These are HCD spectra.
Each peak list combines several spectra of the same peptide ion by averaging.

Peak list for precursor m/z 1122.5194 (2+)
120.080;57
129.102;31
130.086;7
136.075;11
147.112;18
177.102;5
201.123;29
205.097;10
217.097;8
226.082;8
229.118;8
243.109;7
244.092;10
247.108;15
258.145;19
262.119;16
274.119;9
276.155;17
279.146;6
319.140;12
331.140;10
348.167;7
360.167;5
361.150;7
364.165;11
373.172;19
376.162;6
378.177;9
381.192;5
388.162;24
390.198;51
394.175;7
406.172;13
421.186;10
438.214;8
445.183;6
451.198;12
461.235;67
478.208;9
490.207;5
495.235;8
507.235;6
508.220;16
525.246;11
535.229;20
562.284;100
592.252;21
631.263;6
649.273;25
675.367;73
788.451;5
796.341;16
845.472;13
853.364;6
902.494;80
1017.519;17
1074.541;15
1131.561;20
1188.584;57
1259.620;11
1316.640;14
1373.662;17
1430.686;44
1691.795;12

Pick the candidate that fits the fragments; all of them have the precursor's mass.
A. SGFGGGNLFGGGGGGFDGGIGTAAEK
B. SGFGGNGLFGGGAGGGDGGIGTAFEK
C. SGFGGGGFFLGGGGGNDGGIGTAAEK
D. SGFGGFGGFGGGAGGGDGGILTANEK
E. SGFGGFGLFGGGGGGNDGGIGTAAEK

SGFGGFGGFGGGAGGGDGGILTANEK, choice D. Matches among the b and y ions: 3 for A, 3 for B, 4 for C, 19 for D and 4 for E.

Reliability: 0.99
Peaks accounted for:
imm(F) 120.08
y(1)-H2O 129.10
y(1)-NH3 130.09
y(1) 147.11
int GF-CO 177.10
int GF 205.10
int NE-H2O 226.08
int GGGA 243.11
int NE 244.09
y(2)-H2O 258.15
int GFG 262.12
b(3)-H2O 274.12
y(2) 276.16
int GFGG 319.14
b(4)-H2O 331.14
y(3)-NH3 373.17
a(5) 378.18
b(5)-H2O 388.16
y(3) 390.20
b(5) 406.17
y(4) 461.24
b(6)-H2O 535.23
y(5) 562.28
b(7)-H2O 592.25
b(8)-H2O 649.27
y(6) 675.37
y(7) 788.45
b(9)-H2O 796.34
y(8) 845.47
b(10)-H2O 853.36
y(9) 902.49
y(10) 1017.52
y(11) 1074.54
y(12) 1131.56
y(13) 1188.58
y(14) 1259.62
y(15) 1316.64
y(16) 1373.66
y(17) 1430.69
y(20) 1691.80